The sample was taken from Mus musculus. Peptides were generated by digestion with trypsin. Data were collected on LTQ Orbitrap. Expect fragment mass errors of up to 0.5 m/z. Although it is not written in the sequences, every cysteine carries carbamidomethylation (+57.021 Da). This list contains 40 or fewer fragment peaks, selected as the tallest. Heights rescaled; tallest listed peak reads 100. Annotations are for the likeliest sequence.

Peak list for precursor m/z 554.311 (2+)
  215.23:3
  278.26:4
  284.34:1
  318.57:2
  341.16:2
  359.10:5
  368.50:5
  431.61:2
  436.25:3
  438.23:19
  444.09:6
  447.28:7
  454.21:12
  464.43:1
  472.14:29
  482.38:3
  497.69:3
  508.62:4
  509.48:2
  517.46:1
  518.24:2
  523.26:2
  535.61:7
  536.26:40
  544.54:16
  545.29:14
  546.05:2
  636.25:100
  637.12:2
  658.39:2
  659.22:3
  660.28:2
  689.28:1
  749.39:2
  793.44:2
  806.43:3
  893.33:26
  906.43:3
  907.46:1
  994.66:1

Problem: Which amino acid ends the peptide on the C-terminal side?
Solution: Arginine, i.e. R.

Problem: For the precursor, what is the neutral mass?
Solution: By the relation M = (m/z − 1.00728) × 2, M is 1106.607 Da.

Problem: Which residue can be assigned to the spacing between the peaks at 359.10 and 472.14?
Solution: The step is 113.04; leucine or isoleucine (L/I) has residue mass 113.08 and matches it.

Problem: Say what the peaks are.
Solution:
b2: 215.23
y5^2: 318.57
b4-18: 341.16
b4: 359.10
y8-18^2: 438.23
y8^2: 447.28
b5-18: 454.21
b5: 472.14
y9^2: 497.69
y5: 636.25
y5 iso1: 637.12
y7: 806.43
y8: 893.33

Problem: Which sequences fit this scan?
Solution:
- ITSGIPQTER[Label:13C(6)] (firm)

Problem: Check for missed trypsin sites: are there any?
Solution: It has none.